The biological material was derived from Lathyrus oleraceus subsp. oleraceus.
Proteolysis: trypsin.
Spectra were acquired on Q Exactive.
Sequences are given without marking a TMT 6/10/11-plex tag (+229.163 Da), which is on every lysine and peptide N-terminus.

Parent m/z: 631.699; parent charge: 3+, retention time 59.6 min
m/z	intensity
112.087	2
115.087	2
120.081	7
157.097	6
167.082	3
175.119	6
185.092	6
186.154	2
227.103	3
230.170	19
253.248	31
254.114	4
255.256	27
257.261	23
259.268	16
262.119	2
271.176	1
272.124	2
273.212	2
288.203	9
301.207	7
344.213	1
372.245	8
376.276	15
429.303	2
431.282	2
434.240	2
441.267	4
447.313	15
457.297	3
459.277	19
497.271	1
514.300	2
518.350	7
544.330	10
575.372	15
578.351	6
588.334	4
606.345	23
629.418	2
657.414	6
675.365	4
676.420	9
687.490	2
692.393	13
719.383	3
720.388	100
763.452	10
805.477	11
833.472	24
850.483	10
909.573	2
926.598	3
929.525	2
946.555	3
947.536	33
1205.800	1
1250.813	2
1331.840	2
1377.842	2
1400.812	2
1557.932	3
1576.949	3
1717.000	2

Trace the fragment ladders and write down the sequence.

The precursor, m/z 631.699 with charge state 3+, has neutral mass 1892.075 Da.

y ladder, starting at 19.018 for water plus a proton, read from the C-terminus:
y1 376.276: +357.258 = K(+229.16)
y2 447.313: +71.037 = A
y3 518.350: +71.037 = A
y4 575.372: +57.022 = G
y5 676.420: +101.048 = T
y6 763.452: +87.032 = S
y7 850.483: +87.031 = S
y8 947.536: +97.053 = P
From the final y ion to the whole peptide (MH+): 945.55 = a gap, left open

b ladder as read from the N-terminus, with a proton (1.007) as the base:
b1 301.207: +300.200 = A with the terminal +229.16
b2 372.245: +71.038 = A
b3 459.277: +87.032 = S
b4 606.345: +147.068 = F
b5 720.388: +114.043 = N
b6 833.472: +113.084 = L/I
b7 946.555: +113.083 = L/I

Matched peptide: AASFNIIPSSTGAAK. Calculated mass: 1892.077 Da. The steps do not tell L from I, so the letters chosen there are not shown by the ladders.

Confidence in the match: 99%
Peak identities: y1 376.276, y2 447.313, y3 518.350, y4 575.372, y5 676.420, y6 763.452, y7 850.483, y8 947.536, b1 301.207, b2 372.245, b3 459.277, b4 606.345, b5 720.388, b6 833.472, b7 946.555, y2-H2O 429.303, y10-H2O²⁺ 578.351, b3-H2O 441.267, b4-H2O 588.334, b7-NH3 929.525, a1 273.212, a3 431.282, a5 692.393, a6 805.477, internal PS-CO 157.097, internal PS-H2O 167.082, internal PS 185.092, internal PSS-H2O 254.114, internal FN 262.119, internal PSS 272.124, imm F 120.081, tag ion 230.170